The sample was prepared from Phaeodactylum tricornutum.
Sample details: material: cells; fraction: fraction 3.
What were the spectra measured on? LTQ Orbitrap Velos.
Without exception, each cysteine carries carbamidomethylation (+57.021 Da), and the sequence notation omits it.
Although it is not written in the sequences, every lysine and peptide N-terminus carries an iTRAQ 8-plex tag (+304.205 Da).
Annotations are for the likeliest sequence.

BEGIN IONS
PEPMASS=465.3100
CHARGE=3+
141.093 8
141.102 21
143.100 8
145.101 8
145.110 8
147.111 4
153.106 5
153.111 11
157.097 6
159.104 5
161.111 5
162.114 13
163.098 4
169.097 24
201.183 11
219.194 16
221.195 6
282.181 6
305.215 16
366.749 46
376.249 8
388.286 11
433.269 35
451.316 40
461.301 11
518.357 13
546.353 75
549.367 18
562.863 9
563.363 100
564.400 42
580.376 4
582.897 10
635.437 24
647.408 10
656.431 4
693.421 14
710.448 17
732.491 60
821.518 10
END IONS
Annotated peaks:
451.316	y1 +K
564.400	y2 +L
635.437	y3 +A
732.491	y4 +P
366.749	y4(2+)
282.181	int PAL
305.215	tag ion
Matches:
1) FLPPALK (90%)
Modifications: only the fixed ones | Calculated monoisotopic mass: 1392.8954 Da | Precursor error: +9.1 ppm | Bond coverage: 4 of 6 | Precursor neutral mass: 1392.908 Da